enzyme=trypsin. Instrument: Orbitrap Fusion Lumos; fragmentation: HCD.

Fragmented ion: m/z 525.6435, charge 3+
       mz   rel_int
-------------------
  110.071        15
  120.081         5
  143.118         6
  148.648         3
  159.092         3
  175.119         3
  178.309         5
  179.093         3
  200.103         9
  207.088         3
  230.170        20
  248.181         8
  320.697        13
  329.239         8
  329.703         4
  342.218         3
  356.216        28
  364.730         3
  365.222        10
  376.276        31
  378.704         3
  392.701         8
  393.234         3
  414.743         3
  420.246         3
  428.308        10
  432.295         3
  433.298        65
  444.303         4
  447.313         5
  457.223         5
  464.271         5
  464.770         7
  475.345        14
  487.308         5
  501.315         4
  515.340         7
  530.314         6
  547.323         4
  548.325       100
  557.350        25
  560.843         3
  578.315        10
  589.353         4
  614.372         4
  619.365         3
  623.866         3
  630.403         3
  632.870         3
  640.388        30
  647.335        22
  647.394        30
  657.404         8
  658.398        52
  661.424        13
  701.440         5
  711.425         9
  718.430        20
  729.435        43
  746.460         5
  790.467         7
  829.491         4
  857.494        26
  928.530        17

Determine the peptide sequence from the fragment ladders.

In neutral form, the 3+ precursor at m/z 525.6435 has a mass of 1573.909 Da.

y series, read from the C-terminus, starting from water plus a proton (19.018):
y1 376.276: +357.258 = K(+229.16)
y2 433.298: +57.022 = G
y3 548.325: +115.027 = D
y4 647.394: +99.069 = V
y5 718.430: +71.036 = A
What is left from the last y ion to MH+: 856.49 = a gap (residues unknown)

We read the b series from the N-terminus, starting from a proton (1.007):
b1 329.239: +328.232 = V with the terminal +229.16
b2 428.308: +99.069 = V
b3 557.350: +129.042 = E
b4 658.398: +101.048 = T
b5 729.435: +71.037 = A
b6 857.494: +128.059 = Q
b7 928.530: +71.036 = A

Peptide matched to the spectrum: (+229.16)-VVETAQAVDGK(+229.16), computed mass 1573.908 Da.

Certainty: 99%
Identified fragments: 376.276 = y1 +K(+229.16), 433.298 = y2 +G, 548.325 = y3 +D, 647.394 = y4 +V, 718.430 = y5 +A, 329.239 = b1 +(+229.16)-V, 428.308 = b2 +V, 557.350 = b3 +E, 658.398 = b4 +T, 729.435 = b5 +A, 857.494 = b6 +Q, 928.530 = b7 +A, 530.314 = y3-H2O, 414.743 = y6-H2O 2+, 640.388 = b4-H2O, 711.425 = b5-H2O, 630.403 = a4, 701.440 = a5, 200.103 = internal AQ, 230.170 = tag ion